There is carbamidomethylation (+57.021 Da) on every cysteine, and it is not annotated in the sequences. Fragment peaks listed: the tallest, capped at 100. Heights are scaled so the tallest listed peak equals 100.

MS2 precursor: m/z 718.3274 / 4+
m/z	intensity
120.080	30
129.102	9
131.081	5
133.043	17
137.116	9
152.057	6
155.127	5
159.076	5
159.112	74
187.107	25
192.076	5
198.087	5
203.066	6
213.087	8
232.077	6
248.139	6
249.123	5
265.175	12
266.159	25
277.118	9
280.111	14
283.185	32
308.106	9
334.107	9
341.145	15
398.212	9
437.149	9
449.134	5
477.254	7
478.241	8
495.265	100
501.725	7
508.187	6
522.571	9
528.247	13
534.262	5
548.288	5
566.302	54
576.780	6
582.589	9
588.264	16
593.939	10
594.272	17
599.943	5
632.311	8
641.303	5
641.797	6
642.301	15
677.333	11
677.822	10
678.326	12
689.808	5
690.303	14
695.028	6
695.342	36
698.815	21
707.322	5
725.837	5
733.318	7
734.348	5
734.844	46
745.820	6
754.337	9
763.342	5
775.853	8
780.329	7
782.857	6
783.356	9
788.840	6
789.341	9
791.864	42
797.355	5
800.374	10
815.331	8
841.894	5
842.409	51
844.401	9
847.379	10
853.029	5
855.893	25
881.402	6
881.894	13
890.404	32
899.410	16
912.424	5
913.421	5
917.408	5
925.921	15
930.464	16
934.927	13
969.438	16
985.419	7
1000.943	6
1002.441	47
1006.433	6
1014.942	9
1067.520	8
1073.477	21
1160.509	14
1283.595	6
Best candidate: SVEDVR[Label:13C(6)15N(4)]PHHTDANNQSACFEAPDQK[Label:13C(6)15N(2)]
Confidence: secure, 99%
Next best: n/a
Mods: a heavy SILAC label on R6 and a heavy SILAC label on K25; Formula: C105[13C]12H178N32[15N]6O44S; Calculated monoisotopic mass: 2869.2805 Da; Error: +0.0 ppm; From protein: Protein PRRC2C (PRRC2C, Q9Y520); Location: 878-902; Measured neutral mass: 2869.280 Da; Order not shown by the fragments: S1-V2, E3-H8, T10-D11
Interpreted peaks:
495.27 → y4
159.11 → a2
566.30 → y5
842.41 → y7
1002.44 → y8
734.84 → b13++
791.86 → b14++
695.34 → y6
283.19 → y2
890.40 → b16-H2O++
120.08 → immonium F
855.89 → b15++
187.11 → b2
266.16 → y2-NH3
1073.48 → y9
133.04 → immonium C(cam)
930.46 → b8
899.41 → b16++
341.15 → PDQ internal
642.30 → b11++
925.92 → b17-H2O++
1160.51 → y10
280.11 → CF-CO internal
934.93 → b17++
528.25 → b14+++
678.33 → b12++ M+1
265.18 → y2-H2O
677.33 → y6-H2O
677.82 → b12++
847.38 → b15-NH3++
437.15 → CFE internal
1014.94 → b18++
308.11 → CF internal
137.12 → y1-H2O
783.36 → b14-NH3++
277.12 → FE internal
398.21 → y3
1067.52 → b9
478.24 → y4-NH3
213.09 → PD internal
477.25 → y4-H2O
985.42 → y8-NH3
501.73 → y8++
1006.43 → b18-NH3++
782.86 → b14-H2O++
248.14 → y4++
1283.60 → b11
508.19 → ACFE internal
232.08 → AC internal
534.26 → b9++
249.12 → FE-CO internal
725.84 → b13-H2O++
155.13 → y1
131.08 → SA-CO internal
548.29 → y5-H2O
159.08 → SA internal
599.94 → b16+++

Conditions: The analysed material came from Homo sapiens. Instrument: Orbitrap Fusion.